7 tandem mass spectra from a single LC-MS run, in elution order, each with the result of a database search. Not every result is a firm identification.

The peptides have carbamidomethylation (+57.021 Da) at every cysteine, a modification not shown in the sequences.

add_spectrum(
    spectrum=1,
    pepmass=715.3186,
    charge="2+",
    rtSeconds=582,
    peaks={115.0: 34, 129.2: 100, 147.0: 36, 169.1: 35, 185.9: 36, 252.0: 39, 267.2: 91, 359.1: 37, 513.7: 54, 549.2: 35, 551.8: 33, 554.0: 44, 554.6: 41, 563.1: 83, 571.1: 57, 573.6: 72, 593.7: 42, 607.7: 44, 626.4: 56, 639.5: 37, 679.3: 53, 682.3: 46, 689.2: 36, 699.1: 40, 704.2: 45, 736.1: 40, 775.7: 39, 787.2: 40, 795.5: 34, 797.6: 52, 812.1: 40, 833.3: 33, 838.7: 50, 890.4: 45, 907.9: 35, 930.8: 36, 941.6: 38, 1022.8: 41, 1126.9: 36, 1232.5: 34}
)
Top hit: not identified

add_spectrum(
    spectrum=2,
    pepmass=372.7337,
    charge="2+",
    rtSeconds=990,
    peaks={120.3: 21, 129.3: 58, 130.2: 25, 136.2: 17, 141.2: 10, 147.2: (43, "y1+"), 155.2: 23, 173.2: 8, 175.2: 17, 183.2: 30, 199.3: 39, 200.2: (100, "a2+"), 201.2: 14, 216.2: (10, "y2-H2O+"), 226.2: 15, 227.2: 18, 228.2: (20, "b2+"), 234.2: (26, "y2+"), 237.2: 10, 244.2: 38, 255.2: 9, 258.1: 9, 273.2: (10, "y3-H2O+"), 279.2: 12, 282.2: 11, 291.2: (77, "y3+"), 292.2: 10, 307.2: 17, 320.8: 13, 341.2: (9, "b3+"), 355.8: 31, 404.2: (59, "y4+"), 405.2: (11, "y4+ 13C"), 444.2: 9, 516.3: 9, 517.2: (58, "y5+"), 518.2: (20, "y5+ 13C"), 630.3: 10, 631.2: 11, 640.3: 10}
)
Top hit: NLLIGSK
Conf.: 0.95
Runners-up: nothing close
Formula: C33H61N9O10
Stretches of unproven order: N1-L2

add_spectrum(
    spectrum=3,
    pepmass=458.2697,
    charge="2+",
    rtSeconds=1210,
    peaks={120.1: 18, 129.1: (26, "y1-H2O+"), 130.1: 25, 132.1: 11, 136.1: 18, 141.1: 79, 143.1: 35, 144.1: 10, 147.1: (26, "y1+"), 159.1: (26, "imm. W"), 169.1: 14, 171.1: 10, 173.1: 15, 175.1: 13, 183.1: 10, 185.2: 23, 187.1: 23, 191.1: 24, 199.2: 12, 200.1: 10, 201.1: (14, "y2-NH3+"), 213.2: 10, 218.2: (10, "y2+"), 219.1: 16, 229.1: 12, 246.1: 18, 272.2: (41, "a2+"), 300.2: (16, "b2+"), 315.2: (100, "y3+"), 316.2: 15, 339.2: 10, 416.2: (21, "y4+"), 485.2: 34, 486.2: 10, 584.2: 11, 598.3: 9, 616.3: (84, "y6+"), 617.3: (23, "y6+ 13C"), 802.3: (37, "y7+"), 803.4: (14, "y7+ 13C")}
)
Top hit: IWSLTPAK
Conf.: 0.98
Runners-up: nothing close
Formula: C44H70N10O11
Stretches of unproven order: S3-L4

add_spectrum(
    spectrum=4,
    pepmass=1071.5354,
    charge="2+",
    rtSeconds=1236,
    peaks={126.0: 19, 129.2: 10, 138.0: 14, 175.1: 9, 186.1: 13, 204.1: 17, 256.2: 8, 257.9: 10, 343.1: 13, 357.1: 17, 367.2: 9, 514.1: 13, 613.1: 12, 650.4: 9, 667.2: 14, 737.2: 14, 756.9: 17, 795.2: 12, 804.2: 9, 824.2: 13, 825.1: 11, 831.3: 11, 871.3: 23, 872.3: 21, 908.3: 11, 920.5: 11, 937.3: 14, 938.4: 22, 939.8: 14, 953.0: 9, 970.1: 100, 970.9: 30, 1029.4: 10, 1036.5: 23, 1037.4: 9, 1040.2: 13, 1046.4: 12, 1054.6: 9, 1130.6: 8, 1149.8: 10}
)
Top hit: unassigned

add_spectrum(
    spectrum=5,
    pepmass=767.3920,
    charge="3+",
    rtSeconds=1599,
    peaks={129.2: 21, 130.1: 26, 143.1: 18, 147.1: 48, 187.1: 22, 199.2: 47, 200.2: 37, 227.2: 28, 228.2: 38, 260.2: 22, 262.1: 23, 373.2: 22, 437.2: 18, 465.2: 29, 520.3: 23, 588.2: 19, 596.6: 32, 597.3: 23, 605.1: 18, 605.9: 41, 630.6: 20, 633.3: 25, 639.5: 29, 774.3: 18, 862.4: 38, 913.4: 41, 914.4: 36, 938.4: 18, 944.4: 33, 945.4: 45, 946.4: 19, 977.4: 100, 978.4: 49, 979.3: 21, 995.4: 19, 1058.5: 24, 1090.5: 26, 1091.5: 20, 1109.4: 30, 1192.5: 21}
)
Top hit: no peptide assigned

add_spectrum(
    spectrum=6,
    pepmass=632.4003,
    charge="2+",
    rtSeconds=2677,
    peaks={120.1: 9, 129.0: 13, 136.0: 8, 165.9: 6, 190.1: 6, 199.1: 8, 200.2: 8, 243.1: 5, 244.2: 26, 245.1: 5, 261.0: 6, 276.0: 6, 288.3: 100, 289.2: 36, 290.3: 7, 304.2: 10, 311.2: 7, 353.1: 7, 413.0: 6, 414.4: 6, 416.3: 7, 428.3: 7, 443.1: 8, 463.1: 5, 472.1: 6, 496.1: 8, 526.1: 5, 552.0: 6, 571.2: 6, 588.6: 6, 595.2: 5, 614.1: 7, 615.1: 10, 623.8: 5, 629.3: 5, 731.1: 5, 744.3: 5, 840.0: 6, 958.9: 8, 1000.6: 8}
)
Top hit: unidentified

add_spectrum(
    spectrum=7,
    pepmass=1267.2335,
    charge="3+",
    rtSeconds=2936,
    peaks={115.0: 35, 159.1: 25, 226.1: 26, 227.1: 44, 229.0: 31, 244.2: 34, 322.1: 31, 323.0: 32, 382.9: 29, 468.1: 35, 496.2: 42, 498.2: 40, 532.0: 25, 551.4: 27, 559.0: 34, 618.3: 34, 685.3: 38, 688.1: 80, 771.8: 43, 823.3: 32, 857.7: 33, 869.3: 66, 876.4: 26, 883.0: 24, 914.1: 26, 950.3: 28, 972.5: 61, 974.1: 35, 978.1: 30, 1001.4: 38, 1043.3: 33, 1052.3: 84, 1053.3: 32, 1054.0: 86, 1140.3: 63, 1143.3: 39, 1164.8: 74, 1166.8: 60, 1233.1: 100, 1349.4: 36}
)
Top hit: unassigned

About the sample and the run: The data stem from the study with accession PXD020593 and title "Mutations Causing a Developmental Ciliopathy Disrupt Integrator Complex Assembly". Species listed for the study: Drosophila melanogaster and Homo sapiens. The study identifies INTS13 germline variants in families with an oral-facial-digital ciliopathy and tests how they affect Integrator complex assembly. These runs are affinity pull-downs from nuclear extracts of S2 cells expressing tagged wild-type INTS13, the two patient-derived INTS13 variants, or INTS15, compared with control pull-downs, to identify co-purifying Integrator subunits. Sample conditions: strain: S2. Protease: trypsin. Spectra from Orbitrap Fusion. Fragment m/z values are accurate only to about 0.5.